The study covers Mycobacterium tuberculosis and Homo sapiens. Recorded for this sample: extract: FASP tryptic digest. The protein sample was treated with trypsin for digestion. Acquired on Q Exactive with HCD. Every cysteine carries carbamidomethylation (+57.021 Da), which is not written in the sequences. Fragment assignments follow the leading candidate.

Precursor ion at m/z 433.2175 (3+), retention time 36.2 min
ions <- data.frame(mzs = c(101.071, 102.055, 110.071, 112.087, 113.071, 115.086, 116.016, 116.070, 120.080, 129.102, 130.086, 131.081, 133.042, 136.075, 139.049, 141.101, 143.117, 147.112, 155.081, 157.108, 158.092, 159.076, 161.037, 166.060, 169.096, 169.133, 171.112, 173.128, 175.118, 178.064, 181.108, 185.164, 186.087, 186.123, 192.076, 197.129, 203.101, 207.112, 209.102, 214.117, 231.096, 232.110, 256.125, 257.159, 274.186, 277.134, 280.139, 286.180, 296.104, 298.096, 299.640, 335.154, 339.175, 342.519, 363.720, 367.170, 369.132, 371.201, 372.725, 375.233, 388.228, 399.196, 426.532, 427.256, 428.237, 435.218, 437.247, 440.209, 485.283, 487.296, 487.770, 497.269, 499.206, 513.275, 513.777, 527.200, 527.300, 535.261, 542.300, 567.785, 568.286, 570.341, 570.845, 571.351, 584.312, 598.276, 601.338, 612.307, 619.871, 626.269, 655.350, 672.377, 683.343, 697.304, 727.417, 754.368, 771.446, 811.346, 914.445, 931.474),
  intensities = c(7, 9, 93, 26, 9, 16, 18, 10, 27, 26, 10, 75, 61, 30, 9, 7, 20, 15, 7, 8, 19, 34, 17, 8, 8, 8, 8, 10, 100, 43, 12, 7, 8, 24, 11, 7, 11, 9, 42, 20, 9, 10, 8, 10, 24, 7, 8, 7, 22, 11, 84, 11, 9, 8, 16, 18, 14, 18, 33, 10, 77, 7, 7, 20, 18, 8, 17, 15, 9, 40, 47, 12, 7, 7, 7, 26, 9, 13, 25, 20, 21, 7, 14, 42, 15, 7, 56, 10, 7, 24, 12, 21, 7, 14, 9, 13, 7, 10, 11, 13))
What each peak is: {"y1+ +R": 175.118, "y2+ +V": 274.186, "y3+ +N": 388.228, "y4+ +V": 487.296, "y5+ +N": 601.338, "y6+ +A": 672.377, "y7+ +V": 771.446, "y8+ +C": 931.474, "b2+ +SA": 159.076, "b4+ +AH": 367.170, "b5+ +C": 527.200, "b6+ +V": 626.269, "b7+ +A": 697.304, "b8+ +N": 811.346, "y1-H2O+": 157.108, "y1-NH3+": 158.092, "y2-NH3+": 257.159, "y3-NH3+": 371.201, "y5-NH3+": 584.312, "y6-NH3+": 655.350, "y8-NH3+": 914.445, "a2+": 131.081, "a4+": 339.175, "a5+": 499.206, "a6+": 598.276, "int(AAH)": 280.139, "int(AHC)": 369.132, "int(ANVN)": 399.196, "immonium H": 110.071, "immonium R-NH3": 112.087, "immonium C(cam)": 133.042}
Sequence: SAAHCVANVNVR
Assignment confidence: near certain, 99%
Close rivals: none in contention
PTMs: only the fixed ones | Mass error: -3.9 ppm | Bonds covered: 9 of 11 | Protein match: Neutrophil elastase (ELANE, P08246) | Protein's organism: Homo sapiens | Termini: one end was not made by the enzyme | Stretches of unproven order: S1-A2, A3-H4